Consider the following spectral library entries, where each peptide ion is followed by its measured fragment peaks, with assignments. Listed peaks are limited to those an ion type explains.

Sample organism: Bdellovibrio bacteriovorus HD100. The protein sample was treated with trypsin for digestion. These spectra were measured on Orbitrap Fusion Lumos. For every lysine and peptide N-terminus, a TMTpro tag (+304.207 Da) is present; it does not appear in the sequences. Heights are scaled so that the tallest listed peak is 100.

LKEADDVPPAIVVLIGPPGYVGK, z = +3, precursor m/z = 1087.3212
'266.149' '10' [internal PPA]
'379.233' '33' [internal PPAI]
'451.320' '14' [y1]
'462.777' '8' [y6(2+)]
'478.300' '35' [internal PPAIV]
'508.340' '56' [y2]
'511.302' '73' [y7(2+)]
'571.286' '9' [internal PPGYVG]
'577.368' '24' [internal PPAIVV]
'583.356' '11' [b5(2+)]
'607.408' '28' [y3]
'640.870' '38' [b6(2+)]
'690.399' '68' [b7(2+)]
'738.929' '45' [b8(2+)]
'770.472' '6' [y4]
'822.974' '61' [b10(2+)]
'827.488' '11' [y5]
'879.516' '76' [b11(2+)]
'924.544' '37' [y6]
'929.050' '83' [b12(2+)]
'978.583' '36' [b13(2+)]
'1021.597' '92' [y7]
'1078.619' '76' [y8]
'1165.700' '7' [b5]
'1191.701' '15' [y9]
'1280.732' '40' [b6]
'1304.790' '7' [y10]
'1379.799' '100' [b7]
Assignment confidence: high, 99%